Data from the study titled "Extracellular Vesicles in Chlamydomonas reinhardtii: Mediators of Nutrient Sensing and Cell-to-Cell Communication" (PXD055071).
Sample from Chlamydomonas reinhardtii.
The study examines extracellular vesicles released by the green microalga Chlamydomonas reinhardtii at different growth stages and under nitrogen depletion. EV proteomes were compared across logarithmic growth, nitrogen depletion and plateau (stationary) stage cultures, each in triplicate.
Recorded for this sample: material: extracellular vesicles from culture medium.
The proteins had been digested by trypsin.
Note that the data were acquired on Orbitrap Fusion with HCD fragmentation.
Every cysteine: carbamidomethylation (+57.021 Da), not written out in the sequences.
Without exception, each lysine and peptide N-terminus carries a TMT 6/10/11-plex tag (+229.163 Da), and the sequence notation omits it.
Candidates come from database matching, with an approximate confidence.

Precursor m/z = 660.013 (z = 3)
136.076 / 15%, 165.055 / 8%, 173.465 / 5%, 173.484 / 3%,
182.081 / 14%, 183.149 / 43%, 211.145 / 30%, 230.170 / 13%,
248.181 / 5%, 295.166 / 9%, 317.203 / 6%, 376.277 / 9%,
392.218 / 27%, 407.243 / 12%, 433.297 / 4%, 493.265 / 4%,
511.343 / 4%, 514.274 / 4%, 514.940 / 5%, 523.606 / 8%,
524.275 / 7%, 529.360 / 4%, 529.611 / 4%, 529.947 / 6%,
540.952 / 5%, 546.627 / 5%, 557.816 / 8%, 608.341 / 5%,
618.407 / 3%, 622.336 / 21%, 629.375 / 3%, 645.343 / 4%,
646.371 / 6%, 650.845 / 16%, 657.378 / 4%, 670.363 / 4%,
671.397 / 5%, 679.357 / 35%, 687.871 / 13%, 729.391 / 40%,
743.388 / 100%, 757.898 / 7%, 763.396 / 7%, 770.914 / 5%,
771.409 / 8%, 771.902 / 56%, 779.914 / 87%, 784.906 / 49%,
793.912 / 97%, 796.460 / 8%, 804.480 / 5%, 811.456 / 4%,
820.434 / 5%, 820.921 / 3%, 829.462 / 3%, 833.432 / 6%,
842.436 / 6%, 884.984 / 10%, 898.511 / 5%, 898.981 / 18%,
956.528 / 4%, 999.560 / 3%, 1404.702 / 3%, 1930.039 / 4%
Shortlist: {"SGPSVRPGFEGGQTPLY": "99%"}
Formula: C86[13C]4H137N22[15N]O27; Calculated mass: 1977.0159 Da; Share of listed intensity explained: 57%; Cleavages seen: 11 of 16; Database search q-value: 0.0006; Termini: one end was not made by the enzyme; Stretches of unproven order: G2-V5, P7-F9
What each peak is:
136.076 / 15% imm(Y), 165.055 / 8% n/a, 173.465 / 5% n/a, 173.484 / 3% n/a,
182.081 / 14% y1, 183.149 / 43% PL-CO internal, 211.145 / 30% PL internal, 230.170 / 13% whole tag,
248.181 / 5% n/a, 295.166 / 9% y2, 317.203 / 6% b1, 376.277 / 9% n/a,
392.218 / 27% y3, 407.243 / 12% b6 2+, 433.297 / 4% n/a, 493.265 / 4% y4,
511.343 / 4% n/a, 514.274 / 4% n/a, 514.940 / 5% n/a, 523.606 / 8% n/a,
524.275 / 7% n/a, 529.360 / 4% n/a, 529.611 / 4% n/a, 529.947 / 6% n/a,
540.952 / 5% n/a, 546.627 / 5% n/a, 557.816 / 8% b9 2+, 608.341 / 5% n/a,
618.407 / 3% n/a, 622.336 / 21% b10 2+, 629.375 / 3% n/a, 645.343 / 4% n/a,
646.371 / 6% n/a, 650.845 / 16% b11 2+, 657.378 / 4% b5, 670.363 / 4% n/a,
671.397 / 5% n/a, 679.357 / 35% b12 2+, 687.871 / 13% n/a, 729.391 / 40% n/a,
743.388 / 100% b13 2+, 757.898 / 7% n/a, 763.396 / 7% n/a, 770.914 / 5% n/a,
771.409 / 8% n/a, 771.902 / 56% n/a, 779.914 / 87% n/a, 784.906 / 49% b14-H2O 2+,
793.912 / 97% b14 2+, 796.460 / 8% n/a, 804.480 / 5% n/a, 811.456 / 4% n/a,
820.434 / 5% n/a, 820.921 / 3% n/a, 829.462 / 3% n/a, 833.432 / 6% b15-H2O 2+,
842.436 / 6% b15 2+, 884.984 / 10% n/a, 898.511 / 5% n/a, 898.981 / 18% b16 2+,
956.528 / 4% n/a, 999.560 / 3% n/a, 1404.702 / 3% n/a, 1930.039 / 4% n/a